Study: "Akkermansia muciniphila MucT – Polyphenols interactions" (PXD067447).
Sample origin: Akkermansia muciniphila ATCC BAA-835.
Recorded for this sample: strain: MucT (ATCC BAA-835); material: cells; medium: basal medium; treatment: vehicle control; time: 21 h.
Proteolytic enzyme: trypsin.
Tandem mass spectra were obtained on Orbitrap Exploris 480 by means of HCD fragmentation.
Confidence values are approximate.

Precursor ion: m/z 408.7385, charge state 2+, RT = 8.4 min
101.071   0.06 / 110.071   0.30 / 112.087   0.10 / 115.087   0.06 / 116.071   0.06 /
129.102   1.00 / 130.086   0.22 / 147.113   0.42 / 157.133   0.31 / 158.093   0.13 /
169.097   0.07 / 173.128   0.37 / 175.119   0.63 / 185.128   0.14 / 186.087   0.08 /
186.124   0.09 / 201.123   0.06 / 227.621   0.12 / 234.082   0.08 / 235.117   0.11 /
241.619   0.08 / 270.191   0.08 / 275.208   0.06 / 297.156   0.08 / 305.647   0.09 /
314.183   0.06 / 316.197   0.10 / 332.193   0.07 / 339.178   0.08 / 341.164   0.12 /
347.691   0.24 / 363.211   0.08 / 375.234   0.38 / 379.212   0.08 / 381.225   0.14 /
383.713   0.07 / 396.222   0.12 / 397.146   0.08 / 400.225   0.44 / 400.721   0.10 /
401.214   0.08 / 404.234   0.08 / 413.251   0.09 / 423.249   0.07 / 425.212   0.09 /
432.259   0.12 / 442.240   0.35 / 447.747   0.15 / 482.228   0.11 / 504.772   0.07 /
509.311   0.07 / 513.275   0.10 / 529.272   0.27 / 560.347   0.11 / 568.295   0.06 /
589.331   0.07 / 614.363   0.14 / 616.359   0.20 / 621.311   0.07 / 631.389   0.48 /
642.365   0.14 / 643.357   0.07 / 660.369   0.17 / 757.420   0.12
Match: RAVDSIR
Estimated probability: 99%
PTMs: none
Elemental formula: C33H61N13O11
Calculated monoisotopic mass: 815.4613 Da
Mass error: +1.3 ppm
Share of listed intensity explained: 26%
From protein: Hemolysin A (Amuc_1825, B2UN32)
Protein positions: 203-209
Neutral mass: 815.462 Da
Peak annotations:
112.087 → imm. R-17
158.093 → y1-17
175.119 → y1
270.191 → y2-18
375.234 → y3
400.225 → p-17^2
425.212 → b4-17
442.240 → b4
529.272 → b5
589.331 → y5
660.369 → y6